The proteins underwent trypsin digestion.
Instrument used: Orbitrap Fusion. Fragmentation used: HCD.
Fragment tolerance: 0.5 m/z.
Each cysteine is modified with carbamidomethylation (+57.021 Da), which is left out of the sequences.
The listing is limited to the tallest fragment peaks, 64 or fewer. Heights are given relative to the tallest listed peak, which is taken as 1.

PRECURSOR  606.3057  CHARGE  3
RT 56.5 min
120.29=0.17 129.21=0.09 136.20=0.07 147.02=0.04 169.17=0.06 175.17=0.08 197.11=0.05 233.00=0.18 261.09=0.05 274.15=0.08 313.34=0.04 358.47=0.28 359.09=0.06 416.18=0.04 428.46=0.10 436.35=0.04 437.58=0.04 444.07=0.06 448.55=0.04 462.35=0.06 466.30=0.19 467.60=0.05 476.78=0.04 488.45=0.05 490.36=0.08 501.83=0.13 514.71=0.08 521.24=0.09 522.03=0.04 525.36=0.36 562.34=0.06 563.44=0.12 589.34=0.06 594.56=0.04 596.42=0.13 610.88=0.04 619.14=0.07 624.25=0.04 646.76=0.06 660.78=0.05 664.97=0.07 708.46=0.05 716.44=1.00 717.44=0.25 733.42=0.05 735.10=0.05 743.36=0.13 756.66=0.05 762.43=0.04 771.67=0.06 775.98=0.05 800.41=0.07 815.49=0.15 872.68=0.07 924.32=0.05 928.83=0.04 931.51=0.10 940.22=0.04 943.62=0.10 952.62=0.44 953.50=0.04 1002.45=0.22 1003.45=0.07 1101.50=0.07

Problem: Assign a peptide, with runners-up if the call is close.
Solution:
1. GRPVDAFMGAVPESEVR	very high

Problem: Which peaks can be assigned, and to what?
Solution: immonium F at 120.29; y1 at 175.17; y2 at 274.15; b9^2+ at 466.30; y4 at 490.36; b10^2+ at 501.83; b5 at 525.36; b6 at 596.42; y6 at 716.44; y6 M+1 at 717.44; b7 at 743.36; y7 at 815.49; b9 at 931.51; y9 at 943.62; b10 at 1002.45; b10 M+1 at 1003.45

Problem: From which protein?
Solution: Co-chaperone YbbN (BK022_18670, A0A1S1P6F6), residues 102 to 118 (shared; other genes: 1).

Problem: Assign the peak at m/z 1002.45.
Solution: It is b10 at m/z 1002.45: the first 10 residues (GRPVDAFMGA), charge 1+.

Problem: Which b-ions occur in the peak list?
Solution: b5, b6, b7, b9 and b10.

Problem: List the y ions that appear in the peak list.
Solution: y1, y2, y4, y6, y7 and y9.